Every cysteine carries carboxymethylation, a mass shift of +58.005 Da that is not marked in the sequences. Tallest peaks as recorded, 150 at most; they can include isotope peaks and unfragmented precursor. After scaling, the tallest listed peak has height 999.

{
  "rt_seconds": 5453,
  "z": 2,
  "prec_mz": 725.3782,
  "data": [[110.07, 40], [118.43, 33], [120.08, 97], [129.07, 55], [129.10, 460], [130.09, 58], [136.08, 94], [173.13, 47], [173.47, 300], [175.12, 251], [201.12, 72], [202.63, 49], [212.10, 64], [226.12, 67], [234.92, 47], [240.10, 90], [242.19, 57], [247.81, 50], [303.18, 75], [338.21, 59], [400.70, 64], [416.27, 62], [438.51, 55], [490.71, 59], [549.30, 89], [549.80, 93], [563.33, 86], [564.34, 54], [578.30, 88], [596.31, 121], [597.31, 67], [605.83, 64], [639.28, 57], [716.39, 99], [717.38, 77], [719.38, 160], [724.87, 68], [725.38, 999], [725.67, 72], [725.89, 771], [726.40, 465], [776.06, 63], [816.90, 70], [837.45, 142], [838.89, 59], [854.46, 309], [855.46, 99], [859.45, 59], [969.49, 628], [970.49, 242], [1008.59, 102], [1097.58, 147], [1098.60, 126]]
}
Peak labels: 120.08 [imm. F], 136.08 [imm. Y], 175.12 [y1], 212.10 [a2], 240.10 [b2], 242.19 [internal LK], 303.18 [y2], 416.27 [y3], 549.30 [y8 2+], 549.80 [y8 2+ isotope], 563.33 [y4], 564.34 [y4 isotope], 578.30 [b5-H2O], 596.31 [b5], 597.31 [b5 isotope], 605.83 [y9 2+], 716.39 [precursor-H2O 2+], 725.38 [precursor 2+], 725.89 [precursor 2+ isotope], 854.46 [y6], 855.46 [y6 isotope], 969.49 [y7], 970.49 [y7 isotope], 1097.58 [y8]
Best match: [Gln->pyro-Glu]-QQLKDQYFLQR - 99%
Elemental formula: C66H100N18O19
Calculated monoisotopic mass: 1448.7412 Da
Mass error: +0.4 ppm
Backbone bonds with an ion: 8 of 10
From protein: Serine/threonine-protein kinase 10 (STK10, O94804)
Protein positions: 760-770
Organism: Homo sapiens
Precursor neutral mass: 1448.742 Da
Order not fixed by the main ion series: Q1-Q2, Q6-Y7

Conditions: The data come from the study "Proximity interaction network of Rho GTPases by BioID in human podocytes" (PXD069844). Material from Homo sapiens was analysed. Recorded for this sample: material: immortalized podocytes, streptavidin pulldown; treatment: BioID bait Cdc42; genotype: wild type. Proteins were digested with trypsin. Spectra were acquired on Orbitrap Fusion.